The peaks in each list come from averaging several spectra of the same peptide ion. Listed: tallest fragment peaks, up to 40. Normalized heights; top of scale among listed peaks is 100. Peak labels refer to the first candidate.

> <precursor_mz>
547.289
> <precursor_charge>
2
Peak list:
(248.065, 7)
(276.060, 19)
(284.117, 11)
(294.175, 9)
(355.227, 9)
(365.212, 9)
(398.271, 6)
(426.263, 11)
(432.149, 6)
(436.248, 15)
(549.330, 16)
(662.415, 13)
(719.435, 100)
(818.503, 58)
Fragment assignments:
  294.175 y2 +FK
  365.212 y3 +A
  436.248 y4 +A
  549.330 y5 +L
  662.415 y6 +L
  719.435 y7 +G
  818.503 y8 +V
  276.060 b2 +DC[+57.0215]
  432.149 b4 +VG
  248.065 a2
  355.227 int GLLA
Ranked matches:
1. DC[+57.0215]VGLLAAFK: near certain
PTMs: carbamidomethylation on C2 | Formula: C49H80N12O14S | Residues the ladder does not order: D1-C2, F9-K10

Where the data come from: The biological source of the sample is Zea mays. The spectra were recorded with CID fragmentation.